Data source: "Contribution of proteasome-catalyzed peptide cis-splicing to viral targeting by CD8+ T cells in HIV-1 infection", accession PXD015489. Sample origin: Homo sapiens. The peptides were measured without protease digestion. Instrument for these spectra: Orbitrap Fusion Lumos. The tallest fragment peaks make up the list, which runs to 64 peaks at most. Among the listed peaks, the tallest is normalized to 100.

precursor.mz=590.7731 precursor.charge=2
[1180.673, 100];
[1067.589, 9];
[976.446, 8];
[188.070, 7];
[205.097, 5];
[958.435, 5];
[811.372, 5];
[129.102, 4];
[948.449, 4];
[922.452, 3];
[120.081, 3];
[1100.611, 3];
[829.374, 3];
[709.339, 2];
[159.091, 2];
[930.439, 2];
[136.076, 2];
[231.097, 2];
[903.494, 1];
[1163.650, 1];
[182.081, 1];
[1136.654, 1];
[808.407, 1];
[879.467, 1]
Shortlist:
1. EENVRNSFW (prob. 99%)
Chemical formula: C52H73N15O17
Precursor mass error: +0.6 ppm
Bond coverage: 5 of 8
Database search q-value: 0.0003
Source protein: Muskelin (MKLN1, Q9UL63)
Residues: 541-549
Organism: Homo sapiens
Precursor neutral mass: 1179.532 Da
Order not shown by the fragments: R5-S7
Assignments: 976.446 [b8], 205.097 [y1], 958.435 [b8-H2O], 811.372 [b7-H2O], 948.449 [a8], 922.452 [y7], 120.081 [F immonium], 829.374 [b7], 709.339 [y5], 159.091 [W immonium], 231.097 [a2], 808.407 [y6]